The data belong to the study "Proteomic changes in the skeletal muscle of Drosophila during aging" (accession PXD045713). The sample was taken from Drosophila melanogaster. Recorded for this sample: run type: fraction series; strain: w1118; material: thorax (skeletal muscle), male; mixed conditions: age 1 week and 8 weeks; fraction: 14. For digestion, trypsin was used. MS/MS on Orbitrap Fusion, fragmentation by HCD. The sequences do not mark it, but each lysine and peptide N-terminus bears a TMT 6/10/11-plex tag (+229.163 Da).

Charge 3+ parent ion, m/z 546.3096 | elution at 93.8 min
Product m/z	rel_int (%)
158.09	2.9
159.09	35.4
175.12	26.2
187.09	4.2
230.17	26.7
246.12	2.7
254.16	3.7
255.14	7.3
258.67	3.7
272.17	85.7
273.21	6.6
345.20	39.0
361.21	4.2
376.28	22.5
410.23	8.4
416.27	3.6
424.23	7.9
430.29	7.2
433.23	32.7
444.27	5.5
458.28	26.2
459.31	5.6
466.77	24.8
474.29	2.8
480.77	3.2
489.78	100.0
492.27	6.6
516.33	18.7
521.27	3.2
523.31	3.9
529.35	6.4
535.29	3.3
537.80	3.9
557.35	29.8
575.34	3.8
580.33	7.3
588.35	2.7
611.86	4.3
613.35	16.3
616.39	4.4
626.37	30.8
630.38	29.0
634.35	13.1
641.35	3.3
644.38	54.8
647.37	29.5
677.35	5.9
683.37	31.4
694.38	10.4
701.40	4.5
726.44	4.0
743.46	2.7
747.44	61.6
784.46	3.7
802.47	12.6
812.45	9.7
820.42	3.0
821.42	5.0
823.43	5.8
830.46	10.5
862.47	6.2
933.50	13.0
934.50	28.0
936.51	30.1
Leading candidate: DLVSWINGM[Oxidation]K (confident)
PTMs: oxidation on M9
Formula: C68[13C]8H123N15[15N]2O20S
Precursor error: +0.6 ppm
Explained intensity: 39%
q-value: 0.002
Protein's organism: Drosophila melanogaster
Stretches of unproven order: none
Ion assignments: 159.09 [imm W], 230.17 [intact tag], 345.20 [b1], 376.28 [y1], 430.29 [a2], 458.28 [b2], 459.31 [y2-CH4SO], 516.33 [y3-CH4SO], 523.31 [y2], 529.35 [a3], 557.35 [b3], 580.33 [y3], 616.39 [a4], 626.37 [b4-H2O], 630.38 [y4-CH4SO], 644.38 [b4], 677.35 [y4-NH3], 694.38 [y4], 743.46 [y5-CH4SO], 802.47 [a5], 812.45 [b5-H2O], 830.46 [b5]